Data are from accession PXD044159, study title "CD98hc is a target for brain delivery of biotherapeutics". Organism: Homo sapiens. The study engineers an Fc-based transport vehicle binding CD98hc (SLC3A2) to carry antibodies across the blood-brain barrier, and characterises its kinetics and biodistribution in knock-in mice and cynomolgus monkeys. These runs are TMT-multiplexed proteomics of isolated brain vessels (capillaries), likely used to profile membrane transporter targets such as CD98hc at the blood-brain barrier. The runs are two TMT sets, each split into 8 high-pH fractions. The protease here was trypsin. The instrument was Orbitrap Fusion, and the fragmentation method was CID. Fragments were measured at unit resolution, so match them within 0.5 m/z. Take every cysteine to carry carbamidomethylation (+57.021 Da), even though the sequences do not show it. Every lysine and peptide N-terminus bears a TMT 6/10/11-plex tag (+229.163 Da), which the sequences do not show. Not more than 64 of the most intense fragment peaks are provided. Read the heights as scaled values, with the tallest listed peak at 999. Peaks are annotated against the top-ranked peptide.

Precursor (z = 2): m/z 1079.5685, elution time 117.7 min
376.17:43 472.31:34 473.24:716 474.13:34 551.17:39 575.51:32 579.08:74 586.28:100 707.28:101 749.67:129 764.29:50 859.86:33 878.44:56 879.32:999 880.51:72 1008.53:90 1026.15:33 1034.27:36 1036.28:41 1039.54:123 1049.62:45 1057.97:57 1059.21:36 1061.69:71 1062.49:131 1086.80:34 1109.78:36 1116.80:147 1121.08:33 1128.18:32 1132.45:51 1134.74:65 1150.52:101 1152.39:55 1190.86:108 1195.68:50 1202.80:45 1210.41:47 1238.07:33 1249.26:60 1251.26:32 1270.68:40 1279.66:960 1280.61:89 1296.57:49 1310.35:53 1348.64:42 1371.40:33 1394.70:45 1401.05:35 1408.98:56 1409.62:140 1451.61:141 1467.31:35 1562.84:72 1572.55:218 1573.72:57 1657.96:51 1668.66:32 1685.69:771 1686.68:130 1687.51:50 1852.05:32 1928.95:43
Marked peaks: y1 376.17, y2 473.24, y2+i 474.13, a3 551.17, b3 579.08, y3 586.28, b4 707.28, b5 764.29, b6 879.32, b6+i 880.51, y6 1008.53, b9-H2O 1132.45, b9 1150.52, y9 1279.66, y9+i 1280.61, y10 1394.70, b11 1409.62, y11 1451.61, b12 1572.55, b12+i 1573.72, b13-NH3 1668.66, b13 1685.69, b13+i 1686.68
Suggested sequence: EGYQGDGLTCVYIPK [99%]
Precursor error: +2.0 ppm
Backbone bonds with an ion: 9 of 14
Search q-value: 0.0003
Species: Homo sapiens